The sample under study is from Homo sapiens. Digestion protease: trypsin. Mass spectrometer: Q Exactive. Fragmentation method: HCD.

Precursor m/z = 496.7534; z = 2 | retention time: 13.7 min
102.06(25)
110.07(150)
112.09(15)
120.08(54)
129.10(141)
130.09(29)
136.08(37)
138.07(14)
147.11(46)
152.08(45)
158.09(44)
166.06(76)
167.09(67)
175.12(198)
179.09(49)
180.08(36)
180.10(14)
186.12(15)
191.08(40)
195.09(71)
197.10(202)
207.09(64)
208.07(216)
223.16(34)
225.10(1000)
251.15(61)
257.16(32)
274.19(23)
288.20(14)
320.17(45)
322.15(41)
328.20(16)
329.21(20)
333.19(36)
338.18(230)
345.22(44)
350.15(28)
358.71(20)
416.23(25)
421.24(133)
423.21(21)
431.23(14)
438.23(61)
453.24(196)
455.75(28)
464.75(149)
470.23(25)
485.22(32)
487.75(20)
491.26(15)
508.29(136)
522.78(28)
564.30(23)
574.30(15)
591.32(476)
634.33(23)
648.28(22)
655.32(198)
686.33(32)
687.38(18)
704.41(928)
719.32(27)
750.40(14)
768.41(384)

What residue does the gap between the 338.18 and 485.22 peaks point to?
Observed 147.04, residue mass 147.04, matched to methionine (M) with oxidation.

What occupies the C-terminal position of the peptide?
It is arginine (R).

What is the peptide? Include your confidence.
{"SHLM[Oxidation]YAVR": "high, 99%"}

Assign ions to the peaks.
- 110.07: imm H
- 112.09: imm R-NH3
- 136.08: imm Y
- 158.09: y1-NH3
- 175.12: y1
- 197.10: a2
- 207.09: b2-H2O
- 223.16: int HL-CO
- 225.10: b2
- 251.15: int HL
- 257.16: y2-NH3
- 274.19: y2
- 320.17: b3-H2O
- 328.20: y3-NH3
- 338.18: b3
- 345.22: y3
- 421.24: y7-CH4SO^2+
- 453.24: y7^2+
- 464.75: precursor-CH4SO^2+
- 485.22: b4
- 487.75: precursor-H2O^2+
- 491.26: y4-NH3
- 508.29: y4
- 591.32: y5-CH4SO
- 648.28: b5
- 655.32: y5
- 704.41: y6-CH4SO
- 719.32: b6
- 768.41: y6

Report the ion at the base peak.
m/z 225.10 is due to b2, that is, the first 2 residues (SH), charge 1+.